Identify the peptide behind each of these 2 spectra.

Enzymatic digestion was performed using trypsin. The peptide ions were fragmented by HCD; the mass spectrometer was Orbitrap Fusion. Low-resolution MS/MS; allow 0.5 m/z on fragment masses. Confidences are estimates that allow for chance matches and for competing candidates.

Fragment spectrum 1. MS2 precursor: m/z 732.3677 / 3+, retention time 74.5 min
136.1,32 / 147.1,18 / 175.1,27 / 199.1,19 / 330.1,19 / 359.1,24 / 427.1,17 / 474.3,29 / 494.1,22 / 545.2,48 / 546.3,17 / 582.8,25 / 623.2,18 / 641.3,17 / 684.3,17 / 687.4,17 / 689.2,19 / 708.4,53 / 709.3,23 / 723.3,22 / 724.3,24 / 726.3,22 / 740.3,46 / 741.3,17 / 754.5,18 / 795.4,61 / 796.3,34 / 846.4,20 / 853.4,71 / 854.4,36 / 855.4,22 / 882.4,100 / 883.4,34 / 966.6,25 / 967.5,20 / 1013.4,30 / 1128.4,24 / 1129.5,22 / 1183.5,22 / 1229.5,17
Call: EQHVFVILTDMSSYADALR
Confidence: 99%
Next best: none in contention
Modified residues: none | Mass error: +3.8 ppm | Explained intensity: 79% | Cleavages seen: 14 of 18 | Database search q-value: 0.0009
Ion assignments:
- 136.1: imm(Y)
- 175.1: y1
- 359.1: y3
- 427.1: b7^2
- 474.3: y4
- 494.1: b4
- 545.2: y5
- 546.3: y5 isotope
- 582.8: b10-H2O^2
- 623.2: b5-H2O
- 641.3: b5
- 708.4: y6
- 709.3: y6 isotope
- 723.3: b6-NH3
- 726.3: precursor-H2O^3
- 740.3: b6
- 741.3: b6 isotope
- 795.4: y7
- 796.3: y7 isotope
- 853.4: b7
- 854.4: b7 isotope
- 882.4: y8
- 883.4: y8 isotope
- 966.6: b8
- 967.5: b8 isotope
- 1013.4: y9
- 1128.4: y10
- 1229.5: y11

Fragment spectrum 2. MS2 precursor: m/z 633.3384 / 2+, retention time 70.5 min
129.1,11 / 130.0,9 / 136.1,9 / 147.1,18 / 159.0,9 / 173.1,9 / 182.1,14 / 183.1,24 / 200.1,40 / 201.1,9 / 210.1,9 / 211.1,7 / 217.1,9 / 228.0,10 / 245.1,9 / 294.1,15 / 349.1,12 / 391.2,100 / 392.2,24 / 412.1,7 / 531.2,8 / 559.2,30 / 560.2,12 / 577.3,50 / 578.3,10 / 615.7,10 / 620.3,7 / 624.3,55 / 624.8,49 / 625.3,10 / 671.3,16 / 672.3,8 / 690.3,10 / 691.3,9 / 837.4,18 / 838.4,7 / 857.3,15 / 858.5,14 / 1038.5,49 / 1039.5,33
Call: QVSNFLWPFK
Confidence: 99%
Next best: none in contention
Modified residues: none | Mass error: +1.4 ppm | Explained intensity: 69% | Cleavages seen: 7 of 9 | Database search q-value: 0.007
Ion assignments:
- 129.1: y1-H2O
- 147.1: y1
- 159.0: imm(W)
- 200.1: a2
- 210.1: b2-H2O
- 228.0: b2
- 294.1: y2
- 391.2: y3
- 392.2: y3 isotope
- 412.1: b4-NH3
- 559.2: b5-NH3 or y4-H2O
- 577.3: y4
- 578.3: y4 isotope
- 624.3: precursor-H2O^2
- 671.3: b6-H2O
- 690.3: y5
- 837.4: y6
- 838.4: y6 isotope
- 857.3: b7-H2O
- 1038.5: y8
- 1039.5: y8 isotope